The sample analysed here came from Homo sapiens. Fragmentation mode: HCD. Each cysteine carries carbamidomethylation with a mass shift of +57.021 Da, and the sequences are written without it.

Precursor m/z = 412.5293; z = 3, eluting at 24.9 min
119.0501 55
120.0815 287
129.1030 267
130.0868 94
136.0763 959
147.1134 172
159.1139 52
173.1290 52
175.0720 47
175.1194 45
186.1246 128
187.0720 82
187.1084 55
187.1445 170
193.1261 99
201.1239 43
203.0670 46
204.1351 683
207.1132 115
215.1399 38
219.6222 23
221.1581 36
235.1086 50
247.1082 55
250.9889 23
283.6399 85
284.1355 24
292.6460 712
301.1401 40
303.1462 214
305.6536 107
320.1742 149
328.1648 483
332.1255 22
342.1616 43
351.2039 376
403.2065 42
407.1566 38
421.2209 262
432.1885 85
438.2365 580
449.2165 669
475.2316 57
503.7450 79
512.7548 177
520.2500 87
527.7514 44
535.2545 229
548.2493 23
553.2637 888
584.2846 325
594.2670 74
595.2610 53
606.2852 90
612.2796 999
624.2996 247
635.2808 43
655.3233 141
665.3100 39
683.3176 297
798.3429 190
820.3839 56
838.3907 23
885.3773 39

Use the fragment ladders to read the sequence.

Taking the precursor at m/z 412.5293 with its charge of 3+, we get a neutral mass of 1234.566 Da.

Reading the y ions from the C-terminus, with water plus a proton (19.018) as the start:
y1 147.1134: +128.0956 = K
y2 204.1351: +57.0217 = G
y3 351.2039: +147.0688 = F
y4 438.2365: +87.0326 = S
y5 553.2637: +115.0272 = D
y6 624.2996: +71.0359 = A
Mass difference, last y ion to MH+: 611.27 = unidentified residues

The b ladder begins at 1.007 (a proton) and is read from the N-terminus:
b2 320.1742: +319.1669 = a gap (could be R + Y, in either order)
b3 449.2165: +129.0423 = E
b4 612.2796: +163.0631 = Y
b5 683.3176: +71.0380 = A
b6 798.3429: +115.0253 = D
b7 885.3773: +87.0344 = S
The whole peptide (MH+ - H2O) lies 332.19 above the last b ion, matching unidentified residues

Partial sequence: [gap 319.1669]EYADSFGK.

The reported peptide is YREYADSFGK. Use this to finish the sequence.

The gap of 319.1669 is YR, calculated 319.164.
Total: 1234.562 Da calculated, 1234.566 Da from the precursor.

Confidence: 99%
What each peak is:
mz,ion
120.0815,imm. F
129.1030,y1-18
130.0868,y1-17
136.0763,imm. Y
147.1134,y1
175.0720,int DS-28
186.1246,y2-18
187.0720,int AD
187.1084,y2-17
203.0670,int DS
204.1351,y2
207.1132,int YA-28
219.6222,y4^2+
235.1086,int YA
303.1462,b2-17
320.1742,b2
342.1616,b5^2+
351.2039,y3
407.1566,int DSFG
421.2209,a3
432.1885,b3-17
438.2365,y4
449.2165,b3
520.2500,int REYA
527.7514,y9-18^2+
535.2545,y5-18
553.2637,y5
584.2846,a4
594.2670,b4-18
606.2852,y6-18
612.2796,b4
624.2996,y6
655.3233,a5
665.3100,b5-18
683.3176,b5
798.3429,b6
885.3773,b7